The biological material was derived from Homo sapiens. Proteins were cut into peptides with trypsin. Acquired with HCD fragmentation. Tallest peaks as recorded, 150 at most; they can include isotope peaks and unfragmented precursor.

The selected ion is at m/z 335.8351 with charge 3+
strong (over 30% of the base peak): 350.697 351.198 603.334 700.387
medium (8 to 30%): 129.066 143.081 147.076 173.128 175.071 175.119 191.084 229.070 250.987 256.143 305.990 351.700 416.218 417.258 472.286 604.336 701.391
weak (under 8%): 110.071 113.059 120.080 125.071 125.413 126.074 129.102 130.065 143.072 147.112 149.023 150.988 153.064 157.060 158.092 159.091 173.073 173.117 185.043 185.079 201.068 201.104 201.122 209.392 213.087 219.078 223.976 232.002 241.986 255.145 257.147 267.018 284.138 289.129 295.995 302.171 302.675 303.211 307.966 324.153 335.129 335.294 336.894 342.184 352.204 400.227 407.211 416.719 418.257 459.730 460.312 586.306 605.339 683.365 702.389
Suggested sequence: SSMPWNKR
Assignment confidence: 0.99
Modifications: none; Molecular formula: C43H68N14O12S; Bond coverage: 7 of 7; Protein: RNA cytosine C(5)-methyltransferase NSUN2 (NSUN2, Q08J23); Stretches of unproven order: none
Peak assignments: y1 (175.12), y2 (303.21), y3 (417.26), y4 (603.33), y4^2+ (302.17), y5 (700.39), y5^2+ (350.70), y6^2+ (416.22), y7^2+ (459.73), b2 (175.07), y1-17 (158.09), y3-17 (400.23), y4-17 (586.31), y5-17 (683.37), y5-17^2+ (342.18), b2-18 (157.06), a2 (147.08), internal-SM-28 (191.08), internal-SM-18 (201.07), internal-SM (219.08), internal-PW-28 (256.14), internal-PW (284.14), W immonium (159.09), internal-PW-28 isotope (257.15), y4^2+ isotope (302.68), y5^2+ isotope (351.20), y5^2+ 2nd isotope (351.70), y5^2+ 3rd isotope (352.20), y6^2+ isotope (416.72), y3 isotope (418.26), y4 isotope (604.34), y4 2nd isotope (605.34), y5 isotope (701.39), y5 2nd isotope (702.39)